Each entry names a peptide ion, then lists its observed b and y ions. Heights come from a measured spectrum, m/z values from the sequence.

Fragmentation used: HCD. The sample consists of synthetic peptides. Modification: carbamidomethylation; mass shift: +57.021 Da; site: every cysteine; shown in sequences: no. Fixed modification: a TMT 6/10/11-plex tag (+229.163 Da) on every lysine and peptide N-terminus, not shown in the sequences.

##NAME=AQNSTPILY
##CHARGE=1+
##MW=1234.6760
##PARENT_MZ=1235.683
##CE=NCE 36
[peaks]
mz:182.081; intensity:0.01; ion:y1
mz:295.165; intensity:0.07; ion:y2
mz:301.207; intensity:0.56; ion:b1
mz:429.266; intensity:0.62; ion:b2
mz:505.302; intensity:0.04; ion:y4
mz:543.309; intensity:0.79; ion:b3
mz:630.341; intensity:1.00; ion:b4
mz:731.389; intensity:0.65; ion:b5
mz:828.441; intensity:0.05; ion:b6
mz:941.525; intensity:0.15; ion:b7
mz:1054.609; intensity:0.03; ion:b8
$$$$

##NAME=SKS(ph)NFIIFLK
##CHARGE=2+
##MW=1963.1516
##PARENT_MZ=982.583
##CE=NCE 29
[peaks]
mz:376.276; intensity:1.00; ion:y1
mz:489.360; intensity:0.52; ion:y2
mz:636.428; intensity:0.79; ion:y3
mz:674.460; intensity:0.19; ion:b2
mz:738.407; intensity:0.12; ion:b8^2
mz:749.512; intensity:0.59; ion:y4
mz:794.949; intensity:0.21; ion:b9^2
mz:862.596; intensity:0.21; ion:y5
mz:1009.665; intensity:0.20; ion:y6
mz:1102.570; intensity:0.13; ion:b5
mz:1123.708; intensity:0.40; ion:y7
mz:1215.654; intensity:0.24; ion:b6
mz:1328.738; intensity:0.35; ion:b7
mz:1475.806; intensity:0.11; ion:b8
mz:1588.890; intensity:0.19; ion:b9
$$$$

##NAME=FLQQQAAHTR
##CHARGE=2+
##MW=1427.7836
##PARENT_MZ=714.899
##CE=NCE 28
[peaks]
mz:175.119; intensity:0.88; ion:y1
mz:276.167; intensity:0.27; ion:y2
mz:377.239; intensity:1.00; ion:b1
mz:413.226; intensity:0.29; ion:y3
mz:484.263; intensity:0.23; ion:y4
mz:490.323; intensity:0.72; ion:b2
mz:555.300; intensity:0.30; ion:y5
mz:577.319; intensity:0.20; ion:b8^2
mz:618.381; intensity:0.42; ion:b3
mz:627.843; intensity:0.24; ion:b9^2
mz:746.440; intensity:0.19; ion:b4
mz:811.417; intensity:0.49; ion:y7
mz:874.498; intensity:0.24; ion:b5
mz:939.476; intensity:0.65; ion:y8
mz:945.536; intensity:0.29; ion:b6
mz:1016.573; intensity:0.35; ion:b7
mz:1052.560; intensity:0.77; ion:y9
mz:1153.632; intensity:0.16; ion:b8
mz:1254.679; intensity:0.20; ion:b9
$$$$

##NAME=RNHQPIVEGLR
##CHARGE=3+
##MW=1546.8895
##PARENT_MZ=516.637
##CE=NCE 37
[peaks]
mz:175.119; intensity:0.84; ion:y1
mz:193.639; intensity:0.06; ion:b1^2
mz:250.661; intensity:0.06; ion:b2^2
mz:288.203; intensity:0.03; ion:y2
mz:319.190; intensity:0.39; ion:b3^2
mz:345.224; intensity:0.25; ion:y3
mz:383.220; intensity:0.39; ion:b4^2
mz:386.271; intensity:0.06; ion:b1
mz:392.240; intensity:0.12; ion:y7^2
mz:431.746; intensity:0.22; ion:b5^2
mz:488.288; intensity:0.25; ion:b6^2
mz:500.314; intensity:0.06; ion:b2
mz:537.822; intensity:0.17; ion:b7^2
mz:573.336; intensity:0.38; ion:y5
mz:602.343; intensity:0.30; ion:b8^2
mz:630.854; intensity:0.38; ion:b9^2
mz:637.373; intensity:0.19; ion:b3
mz:686.420; intensity:0.16; ion:y6
mz:687.396; intensity:0.13; ion:b10^2
mz:765.432; intensity:0.14; ion:b4
mz:783.472; intensity:1.00; ion:y7
mz:911.531; intensity:0.06; ion:y8
mz:1048.590; intensity:0.06; ion:y9
$$$$

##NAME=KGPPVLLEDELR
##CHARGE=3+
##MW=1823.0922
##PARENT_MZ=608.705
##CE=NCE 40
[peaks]
mz:175.119; intensity:1.00; ion:y1
mz:288.203; intensity:0.33; ion:y2
mz:294.218; intensity:0.14; ion:b1^2
mz:322.728; intensity:0.50; ion:b2^2
mz:371.255; intensity:0.36; ion:b3^2
mz:417.246; intensity:0.52; ion:y3
mz:469.315; intensity:0.72; ion:b5^2
mz:525.857; intensity:0.73; ion:b6^2
mz:532.273; intensity:0.19; ion:y4
mz:582.399; intensity:0.25; ion:b7^2
mz:644.450; intensity:0.10; ion:b2
mz:646.921; intensity:0.15; ion:b8^2
mz:661.315; intensity:0.15; ion:y5
mz:704.434; intensity:0.52; ion:b9^2
mz:768.956; intensity:0.13; ion:b10^2
mz:774.399; intensity:0.30; ion:y6
mz:887.483; intensity:0.34; ion:y7
mz:937.624; intensity:0.05; ion:b5
mz:986.552; intensity:0.09; ion:y8
mz:1050.708; intensity:0.05; ion:b6
mz:1083.604; intensity:0.30; ion:y9
mz:1180.657; intensity:0.13; ion:y10
mz:1237.679; intensity:0.21; ion:y11
$$$$

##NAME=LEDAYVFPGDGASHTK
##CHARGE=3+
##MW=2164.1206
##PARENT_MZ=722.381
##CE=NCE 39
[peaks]
mz:307.695; intensity:0.07; ion:y3^2
mz:343.254; intensity:0.07; ion:b1
mz:351.211; intensity:0.03; ion:y4^2
mz:376.276; intensity:0.26; ion:y1
mz:415.240; intensity:0.11; ion:y6^2
mz:472.297; intensity:0.08; ion:b2
mz:477.323; intensity:0.58; ion:y2
mz:501.264; intensity:0.05; ion:y8^2
mz:549.791; intensity:0.18; ion:y9^2
mz:587.324; intensity:0.49; ion:b3
mz:614.382; intensity:0.13; ion:y3
mz:658.361; intensity:0.64; ion:b4
mz:701.414; intensity:0.17; ion:y4
mz:821.424; intensity:1.00; ion:b5
mz:829.473; intensity:0.10; ion:y6
mz:920.493; intensity:0.48; ion:b6
mz:944.500; intensity:0.04; ion:y7
mz:1001.521; intensity:0.07; ion:y8
mz:1067.561; intensity:0.19; ion:b7
mz:1098.574; intensity:0.17; ion:y9
$$$$

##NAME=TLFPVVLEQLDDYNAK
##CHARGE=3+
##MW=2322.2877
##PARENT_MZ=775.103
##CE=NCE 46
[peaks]
mz:331.218; intensity:0.22; ion:b1
mz:376.276; intensity:0.23; ion:y1
mz:444.302; intensity:0.46; ion:b2
mz:447.313; intensity:0.18; ion:y2
mz:561.356; intensity:0.14; ion:y3
mz:591.370; intensity:1.00; ion:b3
mz:688.423; intensity:0.10; ion:b4
mz:724.419; intensity:0.08; ion:y4
mz:787.492; intensity:0.52; ion:b5
mz:839.446; intensity:0.05; ion:y5
mz:886.560; intensity:0.19; ion:b6
mz:954.473; intensity:0.05; ion:y6
mz:999.644; intensity:0.02; ion:b7
mz:1067.557; intensity:0.01; ion:y7
mz:1128.687; intensity:0.01; ion:b8
$$$$